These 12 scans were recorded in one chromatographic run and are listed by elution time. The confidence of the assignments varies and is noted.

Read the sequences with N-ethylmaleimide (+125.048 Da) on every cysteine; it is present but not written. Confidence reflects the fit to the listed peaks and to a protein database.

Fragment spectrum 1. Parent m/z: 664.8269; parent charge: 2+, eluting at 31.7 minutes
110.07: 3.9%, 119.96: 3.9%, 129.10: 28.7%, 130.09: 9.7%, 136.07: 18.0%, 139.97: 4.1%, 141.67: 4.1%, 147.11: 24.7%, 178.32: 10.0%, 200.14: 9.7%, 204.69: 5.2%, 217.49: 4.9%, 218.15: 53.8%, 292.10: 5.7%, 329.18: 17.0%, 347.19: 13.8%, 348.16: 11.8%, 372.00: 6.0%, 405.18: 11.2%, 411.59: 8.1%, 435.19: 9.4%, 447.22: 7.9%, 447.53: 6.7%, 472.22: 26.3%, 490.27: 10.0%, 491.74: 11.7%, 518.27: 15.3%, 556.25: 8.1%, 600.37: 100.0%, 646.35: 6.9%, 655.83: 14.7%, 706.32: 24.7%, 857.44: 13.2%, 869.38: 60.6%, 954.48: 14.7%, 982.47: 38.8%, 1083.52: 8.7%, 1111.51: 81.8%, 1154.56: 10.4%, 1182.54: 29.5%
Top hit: READAYYIEAK, probability 0.99
Explained intensity: 68%
Ions assigned: 147.11 [y1], 218.15 [y2], 347.19 [y3], 857.44 [y7], 472.22 [b4], 706.32 [b6], 869.38 [b7], 435.19 [b7^2], 982.47 [b8], 491.74 [b8^2], 1111.51 [b9], 556.25 [b9^2], 1182.54 [b10], 129.10 [y1-H2O], 130.09 [y1-NH3], 200.14 [y2-H2O], 329.18 [y3-H2O], 1154.56 [y10-H2O], 1083.52 [a9], 655.83 [parent-H2O^2], 136.07 [Y immonium]

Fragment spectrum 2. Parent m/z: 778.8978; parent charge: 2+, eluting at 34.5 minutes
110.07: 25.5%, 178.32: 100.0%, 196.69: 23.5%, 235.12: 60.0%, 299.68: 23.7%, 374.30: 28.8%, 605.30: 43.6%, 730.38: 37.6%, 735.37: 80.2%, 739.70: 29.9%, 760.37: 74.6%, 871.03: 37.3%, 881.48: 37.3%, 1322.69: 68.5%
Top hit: PHADALALSSSATTSK, probability 0.60; else anything else, probability 0.40
Ions assigned: 1322.69 [y14], 730.38 [y15^2], 235.12 [b2], 605.30 [b6], 110.07 [H immonium]

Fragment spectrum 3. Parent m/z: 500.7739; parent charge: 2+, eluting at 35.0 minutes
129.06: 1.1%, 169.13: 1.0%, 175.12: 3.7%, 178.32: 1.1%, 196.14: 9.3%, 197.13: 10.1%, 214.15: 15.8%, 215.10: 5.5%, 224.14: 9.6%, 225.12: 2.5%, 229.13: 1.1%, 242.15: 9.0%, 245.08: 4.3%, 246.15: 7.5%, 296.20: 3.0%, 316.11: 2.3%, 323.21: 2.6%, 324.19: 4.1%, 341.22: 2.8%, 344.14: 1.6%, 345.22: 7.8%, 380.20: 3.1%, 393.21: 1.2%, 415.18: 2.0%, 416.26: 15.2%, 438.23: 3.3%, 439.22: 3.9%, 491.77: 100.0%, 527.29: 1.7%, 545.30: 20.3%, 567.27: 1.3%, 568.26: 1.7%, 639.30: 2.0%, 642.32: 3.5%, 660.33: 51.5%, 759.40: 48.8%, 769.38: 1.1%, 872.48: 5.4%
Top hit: QLVDEAVAR, probability 0.99
Explained intensity: 92%
Ions assigned: 175.12 [y1], 246.15 [y2], 345.22 [y3], 416.26 [y4], 545.30 [y5], 660.33 [y6], 759.40 [y7], 380.20 [y7^2], 872.48 [y8], 242.15 [b2], 341.22 [b3], 229.13 [y2-NH3], 527.29 [y5-H2O], 642.32 [y6-H2O], 224.14 [b2-H2O], 225.12 [b2-NH3], 323.21 [b3-H2O], 324.19 [b3-NH3], 438.23 [b4-H2O], 439.22 [b4-NH3], 567.27 [b5-H2O], 568.26 [b5-NH3], 639.30 [b6-NH3], 214.15 [a2], 491.77 [parent-H2O^2], 215.10 [int VD], 245.08 [int DE], 316.11 [int DEA], 344.14 [int VDE], 415.18 [int VDEA]

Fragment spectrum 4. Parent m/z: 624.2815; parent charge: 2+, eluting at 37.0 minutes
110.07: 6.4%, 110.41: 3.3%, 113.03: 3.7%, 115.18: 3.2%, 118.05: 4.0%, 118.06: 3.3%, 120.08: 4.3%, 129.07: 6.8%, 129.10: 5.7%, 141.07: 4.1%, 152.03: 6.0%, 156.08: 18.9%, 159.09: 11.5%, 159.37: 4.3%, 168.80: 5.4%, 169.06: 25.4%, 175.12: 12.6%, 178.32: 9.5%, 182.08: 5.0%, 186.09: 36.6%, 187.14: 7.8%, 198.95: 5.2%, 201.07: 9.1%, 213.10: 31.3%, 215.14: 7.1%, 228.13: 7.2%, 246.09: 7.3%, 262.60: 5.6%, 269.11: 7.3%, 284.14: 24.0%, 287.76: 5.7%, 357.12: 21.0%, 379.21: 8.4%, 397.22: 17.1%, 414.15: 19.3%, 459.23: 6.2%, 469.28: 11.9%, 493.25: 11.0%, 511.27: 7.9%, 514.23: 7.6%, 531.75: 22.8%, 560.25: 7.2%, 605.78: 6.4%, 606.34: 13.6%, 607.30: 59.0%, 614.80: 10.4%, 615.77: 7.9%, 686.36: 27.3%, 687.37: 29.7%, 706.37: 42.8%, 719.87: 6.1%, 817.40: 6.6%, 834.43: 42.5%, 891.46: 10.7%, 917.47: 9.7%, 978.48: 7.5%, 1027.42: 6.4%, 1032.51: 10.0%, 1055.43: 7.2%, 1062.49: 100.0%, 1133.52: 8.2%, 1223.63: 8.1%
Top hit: GQCQVNNGFR, probability 0.99
Explained intensity: 50%
Ions assigned: 175.12 [y1], 379.21 [y3], 493.25 [y4], 607.30 [y5], 706.37 [y6], 834.43 [y7], 1062.49 [y8], 531.75 [y8^2], 186.09 [b2], 414.15 [b3], 817.40 [y7-NH3], 169.06 [b2-NH3], 615.77 [parent-NH3^2], 228.13 [int QV], 357.12 [int QC], 120.08 [F immonium]

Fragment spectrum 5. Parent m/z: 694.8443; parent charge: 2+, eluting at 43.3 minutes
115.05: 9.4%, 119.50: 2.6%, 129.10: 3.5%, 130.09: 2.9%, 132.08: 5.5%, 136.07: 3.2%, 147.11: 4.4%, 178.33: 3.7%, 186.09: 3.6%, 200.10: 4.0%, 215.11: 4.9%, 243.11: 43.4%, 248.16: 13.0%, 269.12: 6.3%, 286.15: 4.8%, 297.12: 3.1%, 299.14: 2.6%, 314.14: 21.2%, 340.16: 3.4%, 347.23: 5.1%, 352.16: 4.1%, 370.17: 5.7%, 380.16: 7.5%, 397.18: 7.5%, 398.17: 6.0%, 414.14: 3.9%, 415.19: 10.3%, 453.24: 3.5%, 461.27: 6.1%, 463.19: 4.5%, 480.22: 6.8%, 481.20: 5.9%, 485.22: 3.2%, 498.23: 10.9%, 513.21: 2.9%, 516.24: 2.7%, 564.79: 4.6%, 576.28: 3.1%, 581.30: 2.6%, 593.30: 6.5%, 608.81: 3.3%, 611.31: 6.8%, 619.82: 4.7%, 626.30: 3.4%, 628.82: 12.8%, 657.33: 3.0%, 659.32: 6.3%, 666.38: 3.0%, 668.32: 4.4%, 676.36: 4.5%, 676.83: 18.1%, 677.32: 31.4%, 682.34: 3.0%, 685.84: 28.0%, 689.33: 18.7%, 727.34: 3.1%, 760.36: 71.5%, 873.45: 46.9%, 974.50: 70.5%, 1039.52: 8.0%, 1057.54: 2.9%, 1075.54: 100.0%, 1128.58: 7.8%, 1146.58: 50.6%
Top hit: GGQATTIACNVTK, probability 0.99
Explained intensity: 77%
Ions assigned: 147.11 [y1], 248.16 [y2], 347.23 [y3], 461.27 [y4], 689.33 [y5], 760.36 [y6], 873.45 [y7], 974.50 [y8], 1075.54 [y9], 1146.58 [y10], 115.05 [b2], 243.11 [b3], 314.14 [b4], 415.19 [b5], 516.24 [b6], 129.10 [y1-H2O], 130.09 [y1-NH3], 1057.54 [y9-H2O], 1128.58 [y10-H2O], 564.79 [y10-H2O^2], 628.82 [y11-H2O^2], 657.33 [y12-H2O^2], 297.12 [b4-NH3], 397.18 [b5-H2O], 398.17 [b5-NH3], 498.23 [b6-H2O], 611.31 [b7-H2O], 215.11 [a3], 286.15 [a4], 685.84 [parent-H2O^2], 186.09 [int GQ], 200.10 [int QA], 414.14 [int ACN], 513.21 [int ACNV]

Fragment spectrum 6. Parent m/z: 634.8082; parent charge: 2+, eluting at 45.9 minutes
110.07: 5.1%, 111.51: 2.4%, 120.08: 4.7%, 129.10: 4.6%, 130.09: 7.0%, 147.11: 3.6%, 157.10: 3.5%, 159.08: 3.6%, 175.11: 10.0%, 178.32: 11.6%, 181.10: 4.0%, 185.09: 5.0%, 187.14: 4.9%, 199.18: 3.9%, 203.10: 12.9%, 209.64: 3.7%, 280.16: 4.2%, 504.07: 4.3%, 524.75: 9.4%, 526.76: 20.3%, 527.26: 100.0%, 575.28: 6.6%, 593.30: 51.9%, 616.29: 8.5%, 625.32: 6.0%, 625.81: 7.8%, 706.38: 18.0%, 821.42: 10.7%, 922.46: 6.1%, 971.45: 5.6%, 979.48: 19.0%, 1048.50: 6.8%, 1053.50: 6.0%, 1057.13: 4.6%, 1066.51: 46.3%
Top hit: TTSGTDLPSFSR, probability 0.99
Explained intensity: 51%
Ions assigned: 593.30 [y5], 706.38 [y6], 821.42 [y7], 922.46 [y8], 979.48 [y9], 1066.51 [y10], 203.10 [b2], 1048.50 [y10-H2O], 524.75 [y10-H2O^2], 575.28 [y11-H2O^2], 185.09 [b2-H2O], 175.11 [a2], 625.81 [parent-H2O^2], 159.08 [int GT], 120.08 [F immonium]

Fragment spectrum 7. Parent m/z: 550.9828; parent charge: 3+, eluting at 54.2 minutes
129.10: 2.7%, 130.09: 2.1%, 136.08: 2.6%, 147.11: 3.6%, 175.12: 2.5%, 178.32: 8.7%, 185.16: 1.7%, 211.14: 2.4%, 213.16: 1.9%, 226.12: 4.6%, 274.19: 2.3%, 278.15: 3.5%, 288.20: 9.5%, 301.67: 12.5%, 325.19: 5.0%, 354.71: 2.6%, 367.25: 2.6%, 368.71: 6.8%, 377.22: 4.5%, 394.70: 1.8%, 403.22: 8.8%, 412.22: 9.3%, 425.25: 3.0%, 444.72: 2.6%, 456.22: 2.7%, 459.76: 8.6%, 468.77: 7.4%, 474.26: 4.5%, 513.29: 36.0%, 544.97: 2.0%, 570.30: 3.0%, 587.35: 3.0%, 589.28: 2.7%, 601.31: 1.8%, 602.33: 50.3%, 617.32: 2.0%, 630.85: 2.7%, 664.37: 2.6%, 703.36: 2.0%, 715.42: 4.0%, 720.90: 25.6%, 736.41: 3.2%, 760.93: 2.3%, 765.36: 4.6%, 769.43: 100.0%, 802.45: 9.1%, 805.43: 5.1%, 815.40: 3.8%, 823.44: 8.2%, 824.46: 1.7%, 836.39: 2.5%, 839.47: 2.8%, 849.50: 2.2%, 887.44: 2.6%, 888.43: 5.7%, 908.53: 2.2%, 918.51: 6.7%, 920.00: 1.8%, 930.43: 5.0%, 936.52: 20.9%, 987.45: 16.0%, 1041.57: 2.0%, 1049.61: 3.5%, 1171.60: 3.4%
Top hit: IPLRPSNASIPQVMK, probability 0.99
Explained intensity: 68%
Ions assigned: 147.11 [y1], 278.15 [y2], 377.22 [y3], 602.33 [y5], 301.67 [y5^2], 715.42 [y6], 802.45 [y7], 664.37 [y12^2], 720.90 [y13^2], 769.43 [y14^2], 513.29 [y14^3], 211.14 [b2], 849.50 [b8], 425.25 [b8^2], 936.52 [b9], 468.77 [b9^2], 1049.61 [b10], 129.10 [y1-H2O], 130.09 [y1-NH3], 918.51 [b9-H2O], 459.76 [b9-H2O^2], 908.53 [a9], 544.97 [parent-H2O^3], 226.12 [int PQ], 325.19 [int PQV], 367.25 [int PLR]

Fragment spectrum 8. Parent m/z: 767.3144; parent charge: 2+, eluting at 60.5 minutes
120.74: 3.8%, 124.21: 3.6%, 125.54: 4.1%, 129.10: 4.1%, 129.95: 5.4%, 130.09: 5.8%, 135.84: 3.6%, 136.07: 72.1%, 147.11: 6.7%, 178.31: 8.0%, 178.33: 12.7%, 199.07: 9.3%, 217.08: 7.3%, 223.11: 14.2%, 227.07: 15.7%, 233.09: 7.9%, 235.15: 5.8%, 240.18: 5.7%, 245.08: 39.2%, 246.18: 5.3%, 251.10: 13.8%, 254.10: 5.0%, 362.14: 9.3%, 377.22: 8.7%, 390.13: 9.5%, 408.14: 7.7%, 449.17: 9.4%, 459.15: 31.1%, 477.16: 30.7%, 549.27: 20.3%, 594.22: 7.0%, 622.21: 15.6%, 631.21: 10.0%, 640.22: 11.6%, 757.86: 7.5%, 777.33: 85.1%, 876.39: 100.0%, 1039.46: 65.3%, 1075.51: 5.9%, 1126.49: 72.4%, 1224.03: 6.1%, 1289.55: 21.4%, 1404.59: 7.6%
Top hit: EDYSYVCGDMVK, probability 0.99
Explained intensity: 79%
Ions assigned: 147.11 [y1], 246.18 [y2], 377.22 [y3], 549.27 [y5], 777.33 [y6], 876.39 [y7], 1039.46 [y8], 1126.49 [y9], 1289.55 [y10], 1404.59 [y11], 245.08 [b2], 408.14 [b3], 129.10 [y1-H2O], 130.09 [y1-NH3], 227.07 [b2-H2O], 390.13 [b3-H2O], 477.16 [b4-H2O], 640.22 [b5-H2O], 217.08 [a2], 223.11 [int YS-CO], 233.09 [int YS-H2O], 251.10 [int YS], 136.07 [Y immonium]

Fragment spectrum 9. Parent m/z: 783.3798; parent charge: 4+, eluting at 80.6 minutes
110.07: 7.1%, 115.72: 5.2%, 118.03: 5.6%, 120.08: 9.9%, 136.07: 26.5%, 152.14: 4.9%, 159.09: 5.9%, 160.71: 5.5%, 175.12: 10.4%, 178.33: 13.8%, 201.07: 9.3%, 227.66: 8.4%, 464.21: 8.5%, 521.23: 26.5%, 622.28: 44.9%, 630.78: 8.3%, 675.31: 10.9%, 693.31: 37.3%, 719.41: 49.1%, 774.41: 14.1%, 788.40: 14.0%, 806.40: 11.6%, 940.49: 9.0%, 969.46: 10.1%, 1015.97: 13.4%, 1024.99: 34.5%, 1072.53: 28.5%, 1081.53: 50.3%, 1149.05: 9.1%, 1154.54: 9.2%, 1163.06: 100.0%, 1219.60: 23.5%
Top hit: IFAGHLSDVNCLAFHPNSLYLATGSSDR, probability 0.90
Explained intensity: 78%
Ions assigned: 175.12 [y1], 464.21 [y4], 521.23 [y5], 622.28 [y6], 693.31 [y7], 806.40 [y8], 969.46 [y9], 940.49 [b9], 1024.99 [b18^2], 1081.53 [b19^2], 1163.06 [b20^2], 1219.60 [b21^2], 675.31 [y7-H2O], 788.40 [y8-H2O], 1015.97 [b18-H2O^2], 1072.53 [b19-H2O^2], 1154.54 [b20-NH3^2], 110.07 [H immonium], 120.08 [F immonium], 136.07 [Y immonium]

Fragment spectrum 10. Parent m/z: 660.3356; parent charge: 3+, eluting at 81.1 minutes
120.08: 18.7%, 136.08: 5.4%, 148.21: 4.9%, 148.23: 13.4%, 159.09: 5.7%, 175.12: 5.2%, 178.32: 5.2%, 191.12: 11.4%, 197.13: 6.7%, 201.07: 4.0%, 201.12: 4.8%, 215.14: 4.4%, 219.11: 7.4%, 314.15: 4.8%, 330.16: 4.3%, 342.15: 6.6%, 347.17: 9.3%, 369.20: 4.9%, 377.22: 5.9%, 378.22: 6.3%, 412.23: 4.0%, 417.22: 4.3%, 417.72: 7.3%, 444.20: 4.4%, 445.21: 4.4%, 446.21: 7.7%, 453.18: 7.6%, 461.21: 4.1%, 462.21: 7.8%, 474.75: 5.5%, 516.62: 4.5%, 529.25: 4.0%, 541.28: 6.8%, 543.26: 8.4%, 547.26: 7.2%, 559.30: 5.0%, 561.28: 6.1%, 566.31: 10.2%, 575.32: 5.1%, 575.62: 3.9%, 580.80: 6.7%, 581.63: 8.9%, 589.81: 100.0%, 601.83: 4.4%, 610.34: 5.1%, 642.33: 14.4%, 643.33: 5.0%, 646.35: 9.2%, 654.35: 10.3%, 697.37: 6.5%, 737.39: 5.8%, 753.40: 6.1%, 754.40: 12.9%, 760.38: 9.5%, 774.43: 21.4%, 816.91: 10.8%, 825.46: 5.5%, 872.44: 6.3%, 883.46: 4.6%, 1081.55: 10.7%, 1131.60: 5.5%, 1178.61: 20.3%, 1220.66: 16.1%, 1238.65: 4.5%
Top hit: FAQLCLPPTWSQLGHR, probability 0.99
Explained intensity: 48%
Ions assigned: 175.12 [y1], 369.20 [y3], 610.34 [y5], 697.37 [y6], 883.46 [y7], 1081.55 [y9], 541.28 [y9^2], 1178.61 [y10], 589.81 [y10^2], 646.35 [y11^2], 760.38 [y12^2], 816.91 [y13^2], 219.11 [b2], 347.17 [b3], 580.80 [y10-H2O^2], 872.44 [y14-NH3^2], 191.12 [a2], 314.15 [int LC-CO], 342.15 [int LC], 120.08 [F immonium], 159.09 [W immonium]

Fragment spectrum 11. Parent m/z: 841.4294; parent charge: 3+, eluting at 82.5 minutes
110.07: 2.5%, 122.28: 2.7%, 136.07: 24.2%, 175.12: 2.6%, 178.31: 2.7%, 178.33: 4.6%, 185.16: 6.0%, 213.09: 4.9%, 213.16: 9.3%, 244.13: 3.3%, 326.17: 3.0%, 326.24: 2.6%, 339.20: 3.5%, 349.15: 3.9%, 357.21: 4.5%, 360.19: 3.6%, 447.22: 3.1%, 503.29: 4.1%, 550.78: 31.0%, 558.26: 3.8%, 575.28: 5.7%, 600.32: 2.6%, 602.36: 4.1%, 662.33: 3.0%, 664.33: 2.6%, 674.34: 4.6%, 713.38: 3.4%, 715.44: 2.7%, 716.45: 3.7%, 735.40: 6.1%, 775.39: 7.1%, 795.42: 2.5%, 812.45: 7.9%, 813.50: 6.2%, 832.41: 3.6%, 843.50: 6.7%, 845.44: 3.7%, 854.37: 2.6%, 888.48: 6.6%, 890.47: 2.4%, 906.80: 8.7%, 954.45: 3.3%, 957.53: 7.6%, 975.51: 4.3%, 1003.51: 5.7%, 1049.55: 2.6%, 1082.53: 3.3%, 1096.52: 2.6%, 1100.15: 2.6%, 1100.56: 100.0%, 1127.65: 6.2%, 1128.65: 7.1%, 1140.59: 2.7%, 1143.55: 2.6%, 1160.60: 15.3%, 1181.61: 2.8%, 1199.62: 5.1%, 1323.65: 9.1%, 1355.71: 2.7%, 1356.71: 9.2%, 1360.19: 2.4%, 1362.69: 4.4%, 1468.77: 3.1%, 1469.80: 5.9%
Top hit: AATLINEVYGQYVPDLTVQQGDK, probability 0.99
Explained intensity: 64%
Ions assigned: 447.22 [y4], 575.28 [y5], 674.34 [y6], 775.39 [y7], 888.48 [y8], 1003.51 [y9], 1100.56 [y10], 550.78 [y10^2], 1199.62 [y11], 600.32 [y11^2], 1362.69 [y12], 244.13 [b3], 357.21 [b4], 713.38 [b7], 812.45 [b8], 975.51 [b9], 1160.60 [b11], 1323.65 [b12], 558.26 [y5-NH3], 1082.53 [y10-H2O], 1181.61 [y11-H2O], 339.20 [b4-H2O], 795.42 [b8-NH3], 1143.55 [b11-NH3], 213.09 [int PD], 326.17 [int PDL], 349.15 [int YGQ], 136.07 [Y immonium]
Likely interfering peptide: IVLCGLNGAIVTQVR (2+, m/z 840.98): 175.12 [y1], 213.16 [b2], 326.24 [b3], 503.29 [y4], 602.36 [y5], 715.44 [y6], 843.50 [y8], 1127.65 [y11], 1355.71 [y12]

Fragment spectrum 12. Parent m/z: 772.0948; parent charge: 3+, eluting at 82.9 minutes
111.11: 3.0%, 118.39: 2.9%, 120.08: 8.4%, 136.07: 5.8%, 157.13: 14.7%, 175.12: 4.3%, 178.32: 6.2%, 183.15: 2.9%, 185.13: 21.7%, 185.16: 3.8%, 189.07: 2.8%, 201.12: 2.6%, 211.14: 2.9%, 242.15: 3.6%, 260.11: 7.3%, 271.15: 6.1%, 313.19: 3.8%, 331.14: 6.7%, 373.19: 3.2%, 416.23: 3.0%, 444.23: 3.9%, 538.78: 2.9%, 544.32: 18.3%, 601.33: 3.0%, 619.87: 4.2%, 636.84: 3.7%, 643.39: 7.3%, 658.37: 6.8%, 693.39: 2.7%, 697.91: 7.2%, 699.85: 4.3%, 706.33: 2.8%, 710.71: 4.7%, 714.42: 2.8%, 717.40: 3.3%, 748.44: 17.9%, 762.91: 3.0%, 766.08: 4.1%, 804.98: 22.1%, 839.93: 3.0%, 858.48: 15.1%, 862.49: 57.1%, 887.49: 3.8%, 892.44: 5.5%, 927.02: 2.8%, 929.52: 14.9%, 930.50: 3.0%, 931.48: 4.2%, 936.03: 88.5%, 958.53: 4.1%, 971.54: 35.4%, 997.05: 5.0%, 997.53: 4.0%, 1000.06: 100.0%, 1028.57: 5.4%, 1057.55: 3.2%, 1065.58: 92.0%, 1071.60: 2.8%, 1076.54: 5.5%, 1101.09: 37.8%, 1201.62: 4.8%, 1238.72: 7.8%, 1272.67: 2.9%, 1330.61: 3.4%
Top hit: IAMGAFDITRPLVASGAVGLAQR, probability 0.99
Explained intensity: 85%
Ions assigned: 175.12 [y1], 544.32 [y5], 643.39 [y6], 714.42 [y7], 858.48 [y9], 929.52 [y10], 1238.72 [y13], 619.87 [y13^2], 697.91 [y14^2], 748.44 [y15^2], 804.98 [y16^2], 862.49 [y17^2], 936.03 [y18^2], 971.54 [y19^2], 1000.06 [y20^2], 1065.58 [y21^2], 710.71 [y21^3], 1101.09 [y22^2], 185.13 [b2], 373.19 [b4], 444.23 [b5], 706.33 [b7], 1076.54 [b10], 538.78 [b10^2], 927.02 [y18-H2O^2], 157.13 [a2], 416.23 [a5], 766.08 [parent-H2O^3], 183.15 [int PL-CO], 189.07 [int MG], 211.14 [int PL], 242.15 [int GLA], 260.11 [int AMG], 313.19 [int LAQ], 331.14 [int AMGA], 120.08 [F immonium]

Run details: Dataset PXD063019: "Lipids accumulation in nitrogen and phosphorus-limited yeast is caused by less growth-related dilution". The study's record names Yarrowia lipolytica and Rhodotorula toruloides. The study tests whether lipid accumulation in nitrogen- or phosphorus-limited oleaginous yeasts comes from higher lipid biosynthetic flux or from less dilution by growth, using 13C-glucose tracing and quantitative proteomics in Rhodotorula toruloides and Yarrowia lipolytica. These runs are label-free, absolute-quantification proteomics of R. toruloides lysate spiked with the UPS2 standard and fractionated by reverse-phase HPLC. Enzyme: trypsin. Fragmentation by HCD.